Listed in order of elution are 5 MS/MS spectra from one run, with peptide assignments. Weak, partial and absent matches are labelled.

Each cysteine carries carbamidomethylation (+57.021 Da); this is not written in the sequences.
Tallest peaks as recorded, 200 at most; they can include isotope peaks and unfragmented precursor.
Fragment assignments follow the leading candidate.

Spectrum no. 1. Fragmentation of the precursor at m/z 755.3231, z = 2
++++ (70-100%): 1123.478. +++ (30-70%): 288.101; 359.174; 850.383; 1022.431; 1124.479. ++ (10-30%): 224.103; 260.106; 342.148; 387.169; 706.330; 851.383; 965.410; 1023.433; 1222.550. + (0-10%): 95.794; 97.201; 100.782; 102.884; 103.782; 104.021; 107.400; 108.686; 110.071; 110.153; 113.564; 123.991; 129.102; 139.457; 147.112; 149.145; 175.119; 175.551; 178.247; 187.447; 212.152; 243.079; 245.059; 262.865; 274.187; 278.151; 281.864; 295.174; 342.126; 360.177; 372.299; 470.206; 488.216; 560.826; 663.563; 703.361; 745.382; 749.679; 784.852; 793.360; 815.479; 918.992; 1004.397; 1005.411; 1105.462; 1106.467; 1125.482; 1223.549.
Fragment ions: 175.119 y1+, 274.187 y2+, 706.330 y6+, 793.360 y7+, 850.383 y8+, 965.410 y9+, 1022.431 y10+, 1123.478 y11+, 1222.550 y12+, 288.101 b2+, 387.169 b3+, 488.216 b4+, 1005.411 y10-NH3+, 1105.462 y11-H2O+, 470.206 b4-H2O+, 260.106 a2+, 359.174 a3+, 360.177 a3+ 13C, 851.383 y8+ 13C, 1023.433 y10+ 13C, 1106.467 y11-H2O+ 13C, 1124.479 y11+ 13C, 1125.482 y11+ 13C2, 1223.549 y12+ 13C
Putative peptide: [+42.0106]-MNVTGDGSGCNTVR
How sure: 85%
Competing matches: none found
Modifications: acetylation on the N-terminus
Theoretical neutral mass: 1508.6348 Da
Precursor error: -2.1 ppm
Residues whose order the peaks leave open: M1-N2, G9-T12

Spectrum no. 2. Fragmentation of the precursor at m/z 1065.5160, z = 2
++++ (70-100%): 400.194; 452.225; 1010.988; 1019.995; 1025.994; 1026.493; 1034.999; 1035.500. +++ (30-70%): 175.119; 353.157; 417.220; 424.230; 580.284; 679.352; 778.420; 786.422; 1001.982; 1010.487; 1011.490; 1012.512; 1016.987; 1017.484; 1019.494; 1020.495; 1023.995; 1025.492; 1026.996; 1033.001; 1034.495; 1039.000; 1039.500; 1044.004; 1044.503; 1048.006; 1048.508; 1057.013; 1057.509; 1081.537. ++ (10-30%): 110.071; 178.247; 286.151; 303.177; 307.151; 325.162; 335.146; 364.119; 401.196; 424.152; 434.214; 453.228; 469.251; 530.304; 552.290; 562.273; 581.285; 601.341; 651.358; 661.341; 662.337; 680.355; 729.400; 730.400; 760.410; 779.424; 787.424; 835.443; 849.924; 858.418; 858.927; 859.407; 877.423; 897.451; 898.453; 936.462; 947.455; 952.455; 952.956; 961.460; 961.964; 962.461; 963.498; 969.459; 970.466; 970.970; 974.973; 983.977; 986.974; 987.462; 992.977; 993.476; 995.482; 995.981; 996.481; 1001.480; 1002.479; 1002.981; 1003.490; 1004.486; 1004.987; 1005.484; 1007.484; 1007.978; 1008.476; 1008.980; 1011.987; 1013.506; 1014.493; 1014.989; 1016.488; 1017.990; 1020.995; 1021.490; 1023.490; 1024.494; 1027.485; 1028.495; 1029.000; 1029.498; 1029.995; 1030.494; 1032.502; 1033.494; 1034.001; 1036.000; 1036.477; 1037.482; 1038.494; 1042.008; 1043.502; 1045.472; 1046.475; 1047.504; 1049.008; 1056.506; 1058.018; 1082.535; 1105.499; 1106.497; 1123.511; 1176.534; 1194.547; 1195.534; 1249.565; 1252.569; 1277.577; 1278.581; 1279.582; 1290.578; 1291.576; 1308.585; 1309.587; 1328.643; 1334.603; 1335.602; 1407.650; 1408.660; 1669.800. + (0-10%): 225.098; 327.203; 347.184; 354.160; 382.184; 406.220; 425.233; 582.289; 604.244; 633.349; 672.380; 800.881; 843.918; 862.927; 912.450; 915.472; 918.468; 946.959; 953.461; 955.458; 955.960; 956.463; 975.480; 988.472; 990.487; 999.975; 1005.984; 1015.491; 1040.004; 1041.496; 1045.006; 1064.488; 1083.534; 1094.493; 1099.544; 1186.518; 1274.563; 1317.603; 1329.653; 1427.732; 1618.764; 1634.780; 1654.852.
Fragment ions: 175.119 y1+, 303.177 y2+, 417.220 y3+, 530.304 y4+, 601.341 y5+, 672.380 y6+, 729.400 y7+, 786.422 y8+, 1036.477 y10+, 1123.511 y11+, 1194.547 y12+, 1001.480 y20++, 1029.995 y21++, 353.157 b4+, 452.225 b5+, 580.284 b6+, 679.352 b7+, 778.420 b8+, 835.443 b9+, 286.151 y2-NH3+, 400.194 y3-NH3+, 1105.499 y11-H2O+, 1176.534 y12-H2O+, 1277.577 y13-H2O+, 1334.603 y14-H2O+, 992.977 y20-NH3++, 335.146 b4-H2O+, 434.214 b5-H2O+, 562.273 b6-H2O+, 661.341 b7-H2O+, 760.410 b8-H2O+, 969.459 b21-H2O++, 325.162 a4+, 424.230 a5+, 552.290 a6+, 651.358 a7+, 1056.506 precursor-H2O++, 1057.013 precursor-NH3++, 327.203 int VQV, 110.071 imm H, 354.160 b4+ 13C, 401.196 y3-NH3+ 13C, 425.233 a5+ 13C, 453.228 b5+ 13C, 581.285 b6+ 13C, 582.289 b6+ 13C2, 680.355 b7+ 13C, 730.400 y7+ 13C, 779.424 b8+ 13C, 787.424 y8+ 13C, 993.476 y20-NH3++ 13C, 1001.982 y20++ 13C, 1002.479 y20++ 13C2, 1002.981 y20++ 13C3, 1030.494 y21++ 13C, 1037.482 y10+ 13C, 1057.509 precursor-NH3++ 13C, 1058.018 precursor-NH3++ 13C2, 1106.497 y11-H2O+ 13C, 1278.581 y13-H2O+ 13C, 1279.582 y13-H2O+ 13C2, 1335.602 y14-H2O+ 13C
Putative peptide: AGSHVQVVGTASPEGGAALNQR and an aluminium ion in place of three protons (+23.958 Da), position not fixed by the fragments
How sure: 90%
Competing matches: none found

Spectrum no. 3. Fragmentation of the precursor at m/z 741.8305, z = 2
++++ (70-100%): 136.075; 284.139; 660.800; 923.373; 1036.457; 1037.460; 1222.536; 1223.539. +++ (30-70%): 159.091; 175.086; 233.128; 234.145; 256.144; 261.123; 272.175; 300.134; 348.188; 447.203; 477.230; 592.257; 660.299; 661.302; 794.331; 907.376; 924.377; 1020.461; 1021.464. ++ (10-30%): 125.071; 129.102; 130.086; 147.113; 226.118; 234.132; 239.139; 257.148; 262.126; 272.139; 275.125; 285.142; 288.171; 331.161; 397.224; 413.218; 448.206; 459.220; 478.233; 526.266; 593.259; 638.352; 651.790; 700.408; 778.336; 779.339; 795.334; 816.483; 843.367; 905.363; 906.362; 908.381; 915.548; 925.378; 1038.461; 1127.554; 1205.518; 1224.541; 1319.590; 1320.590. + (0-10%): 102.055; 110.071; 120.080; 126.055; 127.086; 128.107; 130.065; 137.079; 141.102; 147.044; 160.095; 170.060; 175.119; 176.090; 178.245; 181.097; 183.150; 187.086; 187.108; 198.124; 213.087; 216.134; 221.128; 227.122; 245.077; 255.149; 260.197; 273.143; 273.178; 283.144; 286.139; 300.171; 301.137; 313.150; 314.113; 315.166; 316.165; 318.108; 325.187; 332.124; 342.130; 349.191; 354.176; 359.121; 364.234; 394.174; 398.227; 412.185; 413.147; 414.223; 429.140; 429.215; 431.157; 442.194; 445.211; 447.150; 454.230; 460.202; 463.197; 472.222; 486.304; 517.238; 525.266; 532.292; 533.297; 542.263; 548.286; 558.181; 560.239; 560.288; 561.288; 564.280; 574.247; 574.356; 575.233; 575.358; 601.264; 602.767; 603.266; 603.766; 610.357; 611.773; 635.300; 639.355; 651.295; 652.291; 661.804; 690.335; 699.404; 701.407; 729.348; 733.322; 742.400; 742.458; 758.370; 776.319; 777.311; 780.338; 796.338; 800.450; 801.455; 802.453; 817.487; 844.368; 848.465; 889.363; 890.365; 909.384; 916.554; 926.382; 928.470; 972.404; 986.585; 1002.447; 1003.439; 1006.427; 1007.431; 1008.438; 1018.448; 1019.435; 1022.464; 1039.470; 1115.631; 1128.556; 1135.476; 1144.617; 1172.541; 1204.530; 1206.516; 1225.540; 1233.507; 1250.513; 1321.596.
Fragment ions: 147.113 y1+, 234.145 y2+, 348.188 y3+, 477.230 y4+, 592.257 y5+, 794.331 y6+, 923.373 y7+, 1036.457 y8+, 1222.536 y9+, 611.773 y9++, 1319.590 y10+, 660.299 y10++, 261.123 b2+, 447.203 b3+, 560.288 b4+, 1006.427 b7+, 1135.476 b8+, 129.102 y1-H2O+, 130.086 y1-NH3+, 216.134 y2-H2O+, 331.161 y3-NH3+, 459.220 y4-H2O+, 460.202 y4-NH3+, 574.247 y5-H2O+, 575.233 y5-NH3+, 776.319 y6-H2O+, 777.311 y6-NH3+, 905.363 y7-H2O+, 1018.448 y8-H2O+, 1019.435 y8-NH3+, 1204.530 y9-H2O+, 1205.518 y9-NH3+, 602.767 y9-H2O++, 651.295 y10-H2O++, 651.790 y10-NH3++, 233.128 a2+, 532.292 a4+, 733.322 precursor-NH3++, 245.077 int DE, 256.144 int PW-CO, 272.175 int WI-CO, 284.139 int PW, 300.171 int WI, 314.113 int EW[+15.9949]-H2O, 318.108 int W[+15.9949]D, 332.124 int EW[+15.9949], 359.121 int DEN, 397.224 int PWI, 429.140 int EW[+15.9949]D-H2O, 429.215 int WIE, 445.211 int IEW[+15.9949], 447.150 int EW[+15.9949]D, 526.266 int PWIE, 560.239 int IEW[+15.9949]D, 843.367 int PWIEW[+15.9949]D, 102.055 imm E, 136.075 imm Y, 159.091 imm W, 137.079 imm Y 13C, 160.095 imm W 13C, 234.132 a2+ 13C, 257.148 int PW-CO 13C, 262.126 b2+ 13C, 273.178 int WI-CO 13C, 285.142 int PW 13C, 349.191 y3+ 13C, 398.227 int PWI 13C, 448.206 b3+ 13C, 478.233 y4+ 13C, 533.297 a4+ 13C, 561.288 b4+ 13C, 593.259 y5+ 13C, 652.291 y10-NH3++ 13C, 660.800 y10++ 13C, 661.302 y10++ 13C2, 661.804 y10++ 13C3, 795.334 y6+ 13C, 796.338 y6+ 13C2, 844.368 int PWIEW[+15.9949]D 13C, 906.362 y7-H2O+ 13C, 924.377 y7+ 13C, 925.378 y7+ 13C2, 926.382 y7+ 13C3, 1007.431 b7+ 13C, 1008.438 b7+ 13C2, 1037.460 y8+ 13C, 1038.461 y8+ 13C2, 1039.470 y8+ 13C3, 1206.516 y9-NH3+ 13C, 1223.539 y9+ 13C, 1224.541 y9+ 13C2, 1225.540 y9+ 13C3, 1320.590 y10+ 13C, 1321.596 y10+ 13C2
Putative peptide: YPWIEW[+15.9949]DENSK
How sure: 75%
Competing matches: none found

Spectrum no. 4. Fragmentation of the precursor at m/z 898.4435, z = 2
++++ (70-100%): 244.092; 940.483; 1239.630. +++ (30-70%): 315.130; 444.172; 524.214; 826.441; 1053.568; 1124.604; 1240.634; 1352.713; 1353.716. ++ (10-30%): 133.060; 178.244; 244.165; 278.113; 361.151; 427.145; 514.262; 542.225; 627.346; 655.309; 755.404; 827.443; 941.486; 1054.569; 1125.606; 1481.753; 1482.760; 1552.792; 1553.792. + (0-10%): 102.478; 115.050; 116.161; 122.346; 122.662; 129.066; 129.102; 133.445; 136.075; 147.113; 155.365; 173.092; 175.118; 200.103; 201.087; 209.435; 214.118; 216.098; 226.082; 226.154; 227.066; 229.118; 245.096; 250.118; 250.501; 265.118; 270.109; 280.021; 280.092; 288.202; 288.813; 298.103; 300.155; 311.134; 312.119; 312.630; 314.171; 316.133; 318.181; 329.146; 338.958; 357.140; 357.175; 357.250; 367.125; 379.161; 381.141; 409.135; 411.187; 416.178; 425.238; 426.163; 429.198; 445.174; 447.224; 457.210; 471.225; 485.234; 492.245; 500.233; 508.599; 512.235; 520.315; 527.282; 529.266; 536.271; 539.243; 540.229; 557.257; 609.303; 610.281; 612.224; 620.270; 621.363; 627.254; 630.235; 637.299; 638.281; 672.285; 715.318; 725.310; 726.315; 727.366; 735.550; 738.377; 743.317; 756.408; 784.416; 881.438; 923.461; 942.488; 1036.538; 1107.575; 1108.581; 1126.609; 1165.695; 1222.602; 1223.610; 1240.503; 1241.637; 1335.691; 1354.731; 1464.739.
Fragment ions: 175.118 y1+, 288.202 y2+, 514.262 y4+, 627.346 y5+, 755.404 y6+, 826.441 y7+, 940.483 y8+, 1053.568 y9+, 527.282 y9++, 1124.604 y10+, 1239.630 y11+, 1352.713 y12+, 1481.753 y13+, 1552.792 y14+, 244.092 b2+, 315.130 b3+, 444.172 b4+, 557.257 b5+, 672.285 b6+, 743.317 b7+, 738.377 y6-NH3+, 923.461 y8-NH3+, 1036.538 y9-NH3+, 1107.575 y10-NH3+, 1222.602 y11-NH3+, 1335.691 y12-NH3+, 1464.739 y13-NH3+, 226.082 b2-H2O+, 227.066 b2-NH3+, 298.103 b3-NH3+, 426.163 b4-H2O+, 427.145 b4-NH3+, 539.243 b5-H2O+, 540.229 b5-NH3+, 725.310 b7-H2O+, 216.098 a2+, 416.178 a4+, 173.092 int AE-CO, 200.103 int QA, 201.087 int AE, 229.118 int ID, 300.155 int IDA, 311.134 int QAE-H2O, 314.171 int AEI, 329.146 int QAE, 429.198 int AEID, 245.096 b2+ 13C, 316.133 b3+ 13C, 445.174 b4+ 13C, 726.315 b7-H2O+ 13C, 756.408 y6+ 13C, 827.443 y7+ 13C, 941.486 y8+ 13C, 942.488 y8+ 13C2, 1054.569 y9+ 13C, 1108.581 y10-NH3+ 13C, 1125.606 y10+ 13C, 1126.609 y10+ 13C2, 1223.610 y11-NH3+ 13C, 1240.634 y11+ 13C, 1241.637 y11+ 13C2, 1353.716 y12+ 13C, 1354.731 y12+ 13C2, 1482.760 y13+ 13C, 1553.792 y14+ 13C
Putative peptide: DQAEIDALNAQIN[-17.0265]ELR
How sure: 70%
Competing matches: none found

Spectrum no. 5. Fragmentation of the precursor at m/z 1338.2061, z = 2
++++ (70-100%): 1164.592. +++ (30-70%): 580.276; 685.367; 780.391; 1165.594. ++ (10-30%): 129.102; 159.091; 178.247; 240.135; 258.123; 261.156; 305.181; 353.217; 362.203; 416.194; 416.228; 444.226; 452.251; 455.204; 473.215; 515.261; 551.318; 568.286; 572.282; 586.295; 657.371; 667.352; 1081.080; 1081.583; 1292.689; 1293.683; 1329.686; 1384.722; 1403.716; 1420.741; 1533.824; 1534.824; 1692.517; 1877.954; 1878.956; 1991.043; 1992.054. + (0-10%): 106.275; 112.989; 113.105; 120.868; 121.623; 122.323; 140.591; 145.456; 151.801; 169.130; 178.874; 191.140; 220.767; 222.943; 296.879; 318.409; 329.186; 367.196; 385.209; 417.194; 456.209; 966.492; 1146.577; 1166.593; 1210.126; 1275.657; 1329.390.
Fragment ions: 261.156 y2+, 362.203 y3+, 580.276 y5+, 780.391 y7+, 966.492 y9+, 1164.592 y11+, 1292.689 y12+, 1420.741 y13+, 1533.824 y14+, 1877.954 y17+, 1991.043 y18+, 1081.080 y20++, 444.226 b4+, 515.261 b5+, 572.282 b6+, 685.367 b7+, 129.102 y1-H2O+, 1146.577 y11-H2O+, 1275.657 y12-NH3+, 1403.716 y13-NH3+, 240.135 b3-H2O+, 667.352 b7-H2O+, 416.228 a4+, 657.371 a7+, 1329.686 precursor-NH3++, 258.123 int AW, 367.196 int E[+14.0157]LQ-H2O, 385.209 int E[+14.0157]LQ, 416.194 int SAWA, 159.091 imm W, 417.194 int SAWA 13C, 1081.583 y20++ 13C, 1165.594 y11+ 13C, 1166.593 y11+ 13C2, 1293.683 y12+ 13C, 1534.824 y14+ 13C, 1878.956 y17+ 13C, 1992.054 y18+ 13C
Putative peptide: VSAWAGIINSE[+14.0157]LQKPTSVSLSMTNK
How sure: 85%
Competing matches: none found
Modifications: methylation on E11
Theoretical neutral mass: 2674.4000 Da
Precursor error: -0.9 ppm
Residues whose order the peaks leave open: V1-W4, N9-E11, P15-T16, S17-V18, S19-L20, S21-M22, N24-K25

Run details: Species: Prevotella intermedia ATCC 25611 = DSM 20706. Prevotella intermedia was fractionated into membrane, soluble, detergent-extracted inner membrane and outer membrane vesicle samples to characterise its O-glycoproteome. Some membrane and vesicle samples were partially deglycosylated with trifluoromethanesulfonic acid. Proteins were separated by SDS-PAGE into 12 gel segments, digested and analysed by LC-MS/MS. Sample details: strain: ATCC 25611. Protease used: trypsin. Tandem mass spectra were obtained on Orbitrap Fusion Lumos.